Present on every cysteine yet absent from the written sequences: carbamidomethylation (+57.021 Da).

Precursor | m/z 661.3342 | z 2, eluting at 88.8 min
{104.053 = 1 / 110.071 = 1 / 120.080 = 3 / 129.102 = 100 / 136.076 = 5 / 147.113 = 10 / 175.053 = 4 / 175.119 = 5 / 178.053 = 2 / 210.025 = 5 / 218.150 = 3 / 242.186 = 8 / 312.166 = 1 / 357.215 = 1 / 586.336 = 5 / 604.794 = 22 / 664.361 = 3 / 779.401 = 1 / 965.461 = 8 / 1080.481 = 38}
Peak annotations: {"147.11": "y1 +K", "218.15": "y2 +A", "664.36": "y6", "779.40": "y7 +D", "965.46": "y9 +GE", "1080.48": "y10 +N(+0.98)", "604.79": "y11 2+ +K", "242.19": "b2 +IK", "357.22": "b3 +N(+0.98)", "129.10": "y1-H2O", "120.08": "F immonium"}
Best hit: IKN(+0.98)GEDFGELAK, probability 0.99
Modifications: deamidation on N3
Chemical formula: C58H92N14O21
Monoisotopic mass: 1320.6561 Da
Error: -1.7 ppm
Cleavages seen: 7 of 11
Protein: Chaperone SurA (surA, Q88QT4)
Taxon: Pseudomonas putida

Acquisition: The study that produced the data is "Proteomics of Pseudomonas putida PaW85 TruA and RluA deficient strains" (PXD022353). Organism of origin: Pseudomonas putida KT2440. Sample conditions: strain: PaW85 (KT2440 isogenic); material: whole cells; genotype: rluA deletion; medium: M9 glucose + casamino acids; time: mid-log phase. The proteins underwent trypsin digestion. Analysis was carried out on LTQ Orbitrap XL.